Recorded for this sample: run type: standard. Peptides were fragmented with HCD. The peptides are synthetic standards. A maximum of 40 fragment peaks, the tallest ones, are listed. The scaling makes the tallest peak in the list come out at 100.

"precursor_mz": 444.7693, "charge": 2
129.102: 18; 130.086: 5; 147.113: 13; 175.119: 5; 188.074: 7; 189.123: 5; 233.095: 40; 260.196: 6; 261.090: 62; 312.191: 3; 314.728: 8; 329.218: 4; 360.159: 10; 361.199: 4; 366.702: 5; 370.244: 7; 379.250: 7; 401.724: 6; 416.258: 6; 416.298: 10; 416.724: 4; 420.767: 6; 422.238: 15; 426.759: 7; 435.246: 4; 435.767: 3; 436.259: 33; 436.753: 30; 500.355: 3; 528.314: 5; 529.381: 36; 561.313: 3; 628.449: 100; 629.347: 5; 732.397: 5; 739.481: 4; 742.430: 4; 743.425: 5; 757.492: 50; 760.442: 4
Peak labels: y1 +K 147.113, y2 +L 260.196, y3 +R 416.298, y4 +I 529.381, y5 +V 628.449, y5²⁺ 314.728, y6 +E 757.492, y6²⁺ 379.250, b2 +ME 261.090, b3 +V 360.159, b5 +IR 629.347, b6 +L 742.430, y1-H2O 129.102, y1-NH3 130.086, y6-H2O 739.481, y6-H2O²⁺ 370.244, a2 233.095, precursor-H2O²⁺ 435.767, precursor-NH3²⁺ 436.259
Proposed peptide: MEVIRLK
How sure: 0.99
Lower-ranked matches: none close
Molecular formula: C39H73N11O10S
Calculated monoisotopic mass: 887.5263 Da